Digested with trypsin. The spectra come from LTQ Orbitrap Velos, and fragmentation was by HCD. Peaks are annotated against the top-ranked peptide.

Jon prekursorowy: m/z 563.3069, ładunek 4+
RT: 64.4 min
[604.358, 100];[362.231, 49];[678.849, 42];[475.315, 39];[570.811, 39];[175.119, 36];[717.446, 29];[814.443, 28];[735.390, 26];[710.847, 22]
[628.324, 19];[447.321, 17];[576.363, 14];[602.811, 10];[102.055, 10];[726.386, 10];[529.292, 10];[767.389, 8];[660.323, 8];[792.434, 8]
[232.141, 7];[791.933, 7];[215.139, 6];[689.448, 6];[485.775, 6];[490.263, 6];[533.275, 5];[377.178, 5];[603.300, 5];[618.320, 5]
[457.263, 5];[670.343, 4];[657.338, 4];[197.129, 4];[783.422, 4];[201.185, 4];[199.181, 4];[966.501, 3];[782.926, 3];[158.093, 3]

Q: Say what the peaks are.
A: Imm-E 102.055 | y1-NH3 158.093 | y1 175.119 | int PV 197.129 | int LT 215.139 | b1 362.231 | y3 377.178 | a2 447.321 | int EILT 457.263 | b2 475.315 | y8++ 485.775 | y4 490.263 | y9++ 529.292 | y10-CH4SO++ 570.811 | a3 576.363 | y10++ 602.811 | b3 604.358 | y5 618.320 | y11-CH4SO++ 628.324 | y11++ 660.323 | y12-CH4SO++ 678.849 | a4 689.448 | y12++ 710.847 | b4 717.446 | y7 814.443

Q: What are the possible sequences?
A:
1. [iTRAQ8plex]-GLEILTDM[Oxidation]SRPVQLSDR, probability 0.99

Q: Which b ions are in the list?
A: b1, b2, b3 and b4.

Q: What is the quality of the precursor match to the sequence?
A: Calculated m/z: 563.3071; error: -0.3 ppm.

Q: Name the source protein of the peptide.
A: T-complex protein 1 subunit delta (Cct4, Q7TPB1, Rattus norvegicus), residues 144 to 160.